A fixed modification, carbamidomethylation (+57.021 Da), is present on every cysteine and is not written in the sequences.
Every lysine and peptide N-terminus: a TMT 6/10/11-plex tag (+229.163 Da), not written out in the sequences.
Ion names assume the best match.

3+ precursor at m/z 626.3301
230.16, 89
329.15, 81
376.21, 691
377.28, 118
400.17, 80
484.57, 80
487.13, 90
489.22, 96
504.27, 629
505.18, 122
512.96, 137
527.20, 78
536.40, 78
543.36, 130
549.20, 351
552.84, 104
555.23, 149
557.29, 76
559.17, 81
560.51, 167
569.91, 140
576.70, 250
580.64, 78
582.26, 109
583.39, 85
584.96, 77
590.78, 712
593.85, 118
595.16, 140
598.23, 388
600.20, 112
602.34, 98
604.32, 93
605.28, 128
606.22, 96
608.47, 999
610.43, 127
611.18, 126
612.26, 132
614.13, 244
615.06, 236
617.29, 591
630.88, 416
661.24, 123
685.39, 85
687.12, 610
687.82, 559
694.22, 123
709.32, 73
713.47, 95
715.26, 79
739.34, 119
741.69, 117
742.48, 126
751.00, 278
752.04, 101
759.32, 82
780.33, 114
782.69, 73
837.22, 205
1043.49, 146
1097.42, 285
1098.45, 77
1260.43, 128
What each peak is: y1+ = 376.21; y1+ isotope = 377.28; b6++ = 484.57; y2+ = 504.27; y2+ isotope = 505.18; b7++ = 549.20; b3+ = 595.16; y3+ = 617.29; b8++ = 630.88; y9++ = 685.39; b9++ = 687.12; b10-H2O++ or y10++ = 742.48; y4+ = 780.33; b5+ = 837.22; b7+ = 1097.42; b7+ isotope = 1098.45; b8+ = 1260.43
Candidates:
#1 YDSLEMEYLQK	0.99
Modifications: only the fixed ones; Elemental formula: C79[13C]8H135N15[15N]2O26S; Calculated monoisotopic mass: 1875.9694 Da; Precursor error: -0.5 ppm; Residues the ladder does not order: Y1-D2, L4-E5

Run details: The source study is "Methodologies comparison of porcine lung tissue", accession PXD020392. Organism: Sus scrofa domesticus. Sample conditions: material: lung tissue; tmt mix: control and hydrogen sulfide inhalation lung samples; fraction: fraction 4. The protease here was trypsin. Data were collected with CID fragmentation on Orbitrap Fusion Lumos. Fragment masses are of low resolution, good to about 0.5 m/z.